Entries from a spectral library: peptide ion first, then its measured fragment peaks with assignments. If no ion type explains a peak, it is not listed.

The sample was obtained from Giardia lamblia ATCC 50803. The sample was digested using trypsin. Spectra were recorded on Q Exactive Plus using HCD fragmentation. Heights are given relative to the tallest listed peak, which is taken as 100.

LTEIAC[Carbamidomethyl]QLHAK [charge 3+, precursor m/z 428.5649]
	940.5006 / 16 (y8)
	827.4181 / 86 (y7)
	756.3828 / 43 (y6)
	596.3534 / 13 (y5)
	526.2719 / 17 (y9-H2O²⁺)
	470.7541 / 19 (y8²⁺)
	468.2950 / 17 (y4)
	414.2151 / 29 (y7²⁺)
	378.6938 / 13 (y6²⁺)
	355.2083 / 36 (y3)
	218.1500 / 33 (y2)
	215.1389 / 99 (b2)
	201.1234 / 39 (y2-NH3)
	200.1395 / 21 (y2-H2O)
	197.1283 / 49 (b2-H2O)
	187.1440 / 73 (a2)
	147.1127 / 100 (y1)
	133.0431 / 45 (immonium C(cam))
	130.0864 / 47 (y1-NH3)
	129.1024 / 76 (y1-H2O)
	110.0716 / 25 (immonium H)
	102.0553 / 22 (immonium E)
	101.0713 / 15 (immonium Q)
Conf.: 0.99

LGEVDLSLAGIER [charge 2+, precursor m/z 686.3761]
	1072.5970 / 37 (y10)
	973.5349 / 89 (y9)
	858.5125 / 43 (y8)
	745.4191 / 82 (y7)
	658.3851 / 35 (y6)
	545.3046 / 38 (y5)
	399.2274 / 43 (b4)
	300.1554 / 91 (b3)
	175.1189 / 70 (y1)
	171.1129 / 100 (b2)
	143.1178 / 46 (a2)
	102.0554 / 76 (immonium E)
Conf.: 0.99

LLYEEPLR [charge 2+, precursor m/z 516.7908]
	919.4875 / 5 (y7)
	806.4038 / 35 (y6)
	643.3417 / 11 (y5)
	514.2988 / 11 (y4)
	385.2550 / 8 (y3)
	368.2280 / 3 (y3-NH3)
	293.1126 / 4 (internal-YE)
	277.1549 / 1 (internal-LY)
	265.1190 / 3 (internal-YE-CO)
	249.1588 / 3 (internal-LY-CO)
	227.1752 / 14 (b2)
	211.1440 / 1 (internal-PL)
	199.1804 / 37 (a2)
	175.1188 / 7 (y1)
	136.0757 / 19 (immonium Y)
	102.0554 / 4 (immonium E)
	86.0970 / 100 (immonium L/I)
	84.0449 / 4 (immonium E-H2O)
Conf.: 0.99